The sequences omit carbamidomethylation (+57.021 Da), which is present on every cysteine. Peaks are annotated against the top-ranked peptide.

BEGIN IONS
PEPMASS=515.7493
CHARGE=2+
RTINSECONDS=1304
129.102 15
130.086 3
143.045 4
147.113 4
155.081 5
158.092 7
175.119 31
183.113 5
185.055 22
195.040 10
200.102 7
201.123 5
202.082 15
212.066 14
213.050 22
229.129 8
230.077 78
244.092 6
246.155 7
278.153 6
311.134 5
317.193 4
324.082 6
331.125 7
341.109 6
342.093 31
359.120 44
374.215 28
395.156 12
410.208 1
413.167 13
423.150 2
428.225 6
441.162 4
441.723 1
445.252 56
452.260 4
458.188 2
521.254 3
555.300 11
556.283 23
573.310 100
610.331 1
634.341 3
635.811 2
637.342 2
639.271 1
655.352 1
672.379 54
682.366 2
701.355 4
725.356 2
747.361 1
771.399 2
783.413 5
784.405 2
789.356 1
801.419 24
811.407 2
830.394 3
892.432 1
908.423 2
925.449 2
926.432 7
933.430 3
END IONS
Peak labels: {"175.12": "y1", "246.16": "y2", "317.19": "y3", "374.22": "y4", "445.25": "y5", "573.31": "y6", "672.38": "y7", "801.42": "y8", "230.08": "b2", "359.12": "b3", "458.19": "b4", "158.09": "y1-NH3", "229.13": "y2-NH3", "428.23": "y5-NH3", "556.28": "y6-NH3", "655.35": "y7-NH3", "783.41": "y8-H2O", "212.07": "b2-H2O", "213.05": "b2-NH3", "341.11": "b3-H2O", "342.09": "b3-NH3", "441.16": "b4-NH3", "639.27": "b6-H2O", "202.08": "a2", "331.13": "a3", "200.10": "internal QA", "244.09": "internal NE"}
ID: DNEVQAGAAR
Reliability: near certain, 99%
Modifications: none | Chemical formula: C40H67N15O17 | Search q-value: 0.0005

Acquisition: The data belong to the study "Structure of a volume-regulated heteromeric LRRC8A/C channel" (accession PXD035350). The study covers Homo sapiens and Mus musculus. Digestion of the proteins employed trypsin. Analysis was carried out on Orbitrap Exploris 480.